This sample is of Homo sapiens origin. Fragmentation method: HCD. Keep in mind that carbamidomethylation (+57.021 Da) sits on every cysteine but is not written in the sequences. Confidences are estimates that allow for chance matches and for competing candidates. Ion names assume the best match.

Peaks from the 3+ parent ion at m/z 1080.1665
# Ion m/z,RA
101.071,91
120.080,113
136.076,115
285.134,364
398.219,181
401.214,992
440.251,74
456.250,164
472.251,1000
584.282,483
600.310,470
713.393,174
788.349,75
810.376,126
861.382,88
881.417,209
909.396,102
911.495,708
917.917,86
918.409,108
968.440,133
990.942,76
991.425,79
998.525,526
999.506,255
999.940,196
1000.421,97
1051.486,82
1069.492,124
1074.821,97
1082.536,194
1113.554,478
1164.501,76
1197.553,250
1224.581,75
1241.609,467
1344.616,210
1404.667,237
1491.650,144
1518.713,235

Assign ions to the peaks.
- 101.071: Q immonium
- 120.080: F immonium
- 136.076: Y immonium
- 285.134: b2
- 398.219: b3
- 401.214: y3
- 440.251: int. PTLQ
- 456.250: y8++
- 472.251: y4
- 584.282: b5
- 600.310: y5
- 713.393: y6
- 788.349: b14-NH3++
- 810.376: b7
- 881.417: b8
- 909.396: b16-NH3++
- 911.495: y8
- 968.440: b9
- 998.525: y9
- 1051.486: b10-H2O
- 1069.492: b10
- 1113.554: y10
- 1164.501: b20++
- 1197.553: b11
- 1224.581: y11-NH3
- 1241.609: y11
- 1344.616: b12
- 1404.667: y12
- 1491.650: b13
- 1518.713: y13

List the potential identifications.
FHLGEPEASTQFM[+15.9949]TQNYQDSPTLQAPRE
Assignment confidence: 99%

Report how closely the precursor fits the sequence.
The calculated m/z comes out at 1080.1630, for an error of +3.2 ppm.

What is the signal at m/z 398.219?
Assignment for m/z 398.219: b3, i.e. the first 3 residues (FHL), charge 1+.